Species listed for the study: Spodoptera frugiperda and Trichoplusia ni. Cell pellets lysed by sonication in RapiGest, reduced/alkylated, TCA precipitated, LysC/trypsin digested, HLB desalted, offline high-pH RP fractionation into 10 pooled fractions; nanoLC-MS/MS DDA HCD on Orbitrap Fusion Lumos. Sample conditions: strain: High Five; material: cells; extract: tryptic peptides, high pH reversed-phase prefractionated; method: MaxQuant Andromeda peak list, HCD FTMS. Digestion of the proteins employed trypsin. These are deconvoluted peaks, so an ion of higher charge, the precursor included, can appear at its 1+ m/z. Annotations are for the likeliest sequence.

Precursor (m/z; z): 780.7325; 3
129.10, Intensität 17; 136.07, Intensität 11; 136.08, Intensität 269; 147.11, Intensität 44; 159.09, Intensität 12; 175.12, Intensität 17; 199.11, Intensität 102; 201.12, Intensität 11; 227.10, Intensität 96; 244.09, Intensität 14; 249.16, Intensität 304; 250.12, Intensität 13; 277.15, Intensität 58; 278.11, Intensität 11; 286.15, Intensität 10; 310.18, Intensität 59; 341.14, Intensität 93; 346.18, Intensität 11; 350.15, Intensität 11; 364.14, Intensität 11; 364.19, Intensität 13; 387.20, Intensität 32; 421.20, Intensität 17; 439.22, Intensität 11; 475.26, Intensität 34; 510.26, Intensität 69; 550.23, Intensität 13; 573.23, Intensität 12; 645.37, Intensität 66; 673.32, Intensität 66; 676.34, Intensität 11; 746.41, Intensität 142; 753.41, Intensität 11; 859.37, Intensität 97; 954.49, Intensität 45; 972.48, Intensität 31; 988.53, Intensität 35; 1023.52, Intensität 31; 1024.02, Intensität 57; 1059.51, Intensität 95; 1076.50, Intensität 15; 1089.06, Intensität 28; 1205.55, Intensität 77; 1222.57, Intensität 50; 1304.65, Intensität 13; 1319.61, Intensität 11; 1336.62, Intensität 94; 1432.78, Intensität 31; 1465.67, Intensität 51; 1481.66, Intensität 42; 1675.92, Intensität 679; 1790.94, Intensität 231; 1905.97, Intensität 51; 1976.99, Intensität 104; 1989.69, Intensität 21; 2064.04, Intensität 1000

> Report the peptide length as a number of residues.
It contains 21 residues.

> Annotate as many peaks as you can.
- immonium Y, 136.08
- y1, 175.12
- internal IS, 201.12
- a2, 249.16
- b2, 277.15
- y2-NH3, 286.15
- b3-H2O, 346.18
- b3, 364.19
- y3-NH3, 387.20
- y4, 475.26
- y6, 645.37
- y7, 746.41
- y9, 988.53
- y19-H2O++, 1023.52
- y19-NH3++, 1024.02
- y20++, 1089.06
- y13, 1432.78
- y15, 1675.92
- y16, 1790.94
- y17, 1905.97
- y18, 1976.99
- y19, 2064.04

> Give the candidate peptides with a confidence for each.
YISADN(deam)SRPSFLEITGIATQR (confidence 90%)